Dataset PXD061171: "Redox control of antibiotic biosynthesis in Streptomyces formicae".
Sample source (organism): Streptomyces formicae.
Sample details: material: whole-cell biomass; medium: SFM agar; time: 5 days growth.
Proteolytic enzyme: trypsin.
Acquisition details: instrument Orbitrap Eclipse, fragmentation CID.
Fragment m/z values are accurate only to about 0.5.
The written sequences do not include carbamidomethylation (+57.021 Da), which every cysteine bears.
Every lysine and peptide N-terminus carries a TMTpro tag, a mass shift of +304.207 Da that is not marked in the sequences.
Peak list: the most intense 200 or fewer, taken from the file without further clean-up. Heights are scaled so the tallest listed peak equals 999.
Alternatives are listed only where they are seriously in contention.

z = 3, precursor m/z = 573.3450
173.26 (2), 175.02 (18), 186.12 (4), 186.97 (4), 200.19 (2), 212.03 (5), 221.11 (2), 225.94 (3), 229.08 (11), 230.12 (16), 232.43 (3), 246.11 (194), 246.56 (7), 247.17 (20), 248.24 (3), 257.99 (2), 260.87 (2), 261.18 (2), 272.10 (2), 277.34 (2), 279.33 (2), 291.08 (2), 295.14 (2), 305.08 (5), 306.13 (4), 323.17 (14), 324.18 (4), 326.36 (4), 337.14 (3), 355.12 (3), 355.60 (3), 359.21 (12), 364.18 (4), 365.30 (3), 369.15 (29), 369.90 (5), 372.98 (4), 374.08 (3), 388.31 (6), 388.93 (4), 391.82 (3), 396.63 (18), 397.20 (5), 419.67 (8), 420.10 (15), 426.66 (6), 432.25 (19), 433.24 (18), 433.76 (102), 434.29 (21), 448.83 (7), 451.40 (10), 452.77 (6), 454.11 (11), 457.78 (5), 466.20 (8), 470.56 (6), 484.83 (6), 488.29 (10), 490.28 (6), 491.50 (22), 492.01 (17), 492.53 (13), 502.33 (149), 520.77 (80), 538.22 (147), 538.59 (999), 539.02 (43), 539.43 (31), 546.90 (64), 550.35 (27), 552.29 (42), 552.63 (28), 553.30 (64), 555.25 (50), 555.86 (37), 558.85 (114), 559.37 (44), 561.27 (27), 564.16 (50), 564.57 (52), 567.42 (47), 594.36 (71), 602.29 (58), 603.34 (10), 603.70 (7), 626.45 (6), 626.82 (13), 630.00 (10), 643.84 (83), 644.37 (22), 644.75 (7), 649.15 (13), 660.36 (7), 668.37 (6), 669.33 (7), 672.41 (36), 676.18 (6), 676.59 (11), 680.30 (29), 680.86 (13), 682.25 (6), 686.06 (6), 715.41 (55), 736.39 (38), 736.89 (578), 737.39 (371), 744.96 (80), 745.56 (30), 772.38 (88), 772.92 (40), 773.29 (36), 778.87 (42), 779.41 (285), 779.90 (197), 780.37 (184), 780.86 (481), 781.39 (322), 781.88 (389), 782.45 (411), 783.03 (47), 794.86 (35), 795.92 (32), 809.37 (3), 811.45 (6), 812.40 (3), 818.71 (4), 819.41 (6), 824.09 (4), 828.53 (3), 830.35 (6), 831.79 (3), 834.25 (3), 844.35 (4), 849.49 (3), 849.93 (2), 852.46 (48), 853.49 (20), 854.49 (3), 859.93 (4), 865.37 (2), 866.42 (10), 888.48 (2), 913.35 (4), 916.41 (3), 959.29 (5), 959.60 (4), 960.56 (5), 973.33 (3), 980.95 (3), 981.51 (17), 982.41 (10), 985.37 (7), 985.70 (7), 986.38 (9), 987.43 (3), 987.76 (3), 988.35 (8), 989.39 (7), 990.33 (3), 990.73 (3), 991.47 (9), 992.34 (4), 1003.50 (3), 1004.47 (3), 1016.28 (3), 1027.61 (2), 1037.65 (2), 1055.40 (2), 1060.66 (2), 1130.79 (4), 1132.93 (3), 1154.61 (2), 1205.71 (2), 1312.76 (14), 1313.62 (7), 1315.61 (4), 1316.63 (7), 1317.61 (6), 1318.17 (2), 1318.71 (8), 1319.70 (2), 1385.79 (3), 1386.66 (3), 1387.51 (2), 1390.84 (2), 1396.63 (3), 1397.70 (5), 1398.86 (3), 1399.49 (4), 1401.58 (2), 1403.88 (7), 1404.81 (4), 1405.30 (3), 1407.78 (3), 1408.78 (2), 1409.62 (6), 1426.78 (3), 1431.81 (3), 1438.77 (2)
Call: KEHIAVGEAR, probability 99%
PTMs: only the fixed ones
Elemental formula: C63[13C]14H130N18[15N]4O21
Precursor error: -0.0 ppm
Explained intensity: 23%
Bond coverage: 9 of 9
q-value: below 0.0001
From protein: Small ribosomal subunit protein uS2 (rpsB, A0A291QG86)
Position in protein: 169-178
Neutral mass: 1717.013 Da
Stretches of unproven order: none
Ion assignments:
246.11,y2
369.15,b1++
433.76,b2++
502.33,b3++
558.85,b4++
567.42,precursor-H2O+++
594.36,b5++
602.29,y6
603.34,y6 M+1
643.84,b6++
672.41,b7++
715.41,y7
736.89,b8++
772.38,b9++
852.46,y8
853.49,y8 M+1